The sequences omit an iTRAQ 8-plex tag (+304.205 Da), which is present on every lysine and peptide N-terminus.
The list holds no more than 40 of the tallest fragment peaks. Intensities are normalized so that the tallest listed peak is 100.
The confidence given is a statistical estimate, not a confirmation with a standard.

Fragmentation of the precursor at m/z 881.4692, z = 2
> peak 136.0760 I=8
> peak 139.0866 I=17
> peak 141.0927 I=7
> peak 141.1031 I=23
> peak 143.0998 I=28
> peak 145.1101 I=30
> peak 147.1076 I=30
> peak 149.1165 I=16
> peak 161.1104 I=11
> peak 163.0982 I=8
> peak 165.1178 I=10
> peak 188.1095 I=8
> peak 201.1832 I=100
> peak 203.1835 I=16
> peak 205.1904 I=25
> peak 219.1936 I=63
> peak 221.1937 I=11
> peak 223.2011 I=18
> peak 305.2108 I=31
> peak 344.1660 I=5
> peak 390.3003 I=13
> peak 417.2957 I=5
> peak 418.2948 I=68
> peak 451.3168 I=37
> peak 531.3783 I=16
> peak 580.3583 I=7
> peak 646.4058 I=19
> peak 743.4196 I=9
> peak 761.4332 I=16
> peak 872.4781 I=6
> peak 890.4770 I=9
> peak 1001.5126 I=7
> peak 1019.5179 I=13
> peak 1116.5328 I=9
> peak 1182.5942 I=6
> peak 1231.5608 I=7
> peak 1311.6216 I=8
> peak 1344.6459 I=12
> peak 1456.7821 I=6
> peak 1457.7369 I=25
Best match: IIDDEEYEK
How sure: 0.99
Formula: C64[13C]14H124N16[15N]2O27
Theoretical neutral mass: 1760.9294 Da
Precursor error: -3.1 ppm
Share of listed intensity explained: 38%
Measured neutral mass: 1760.924 Da
Assigned peaks: y1 (451.3168) | y2 (580.3583) | y3 (743.4196) | y5 (1001.5126) | y6 (1116.5328) | y7 (1231.5608) | y8 (1344.6459) | b1 (418.2948) | b2 (531.3783) | b3 (646.4058) | b4 (761.4332) | b5 (890.4770) | b6 (1019.5179) | b8 (1311.6216) | a1 (390.3003) | imm Y (136.0760) | tag ion (305.2108)

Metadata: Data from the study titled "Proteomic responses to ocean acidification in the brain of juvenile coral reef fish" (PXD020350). The analysed material came from Acanthochromis polyacanthus. Cleaved with trypsin. The mass spectrometer was Q Exactive HF.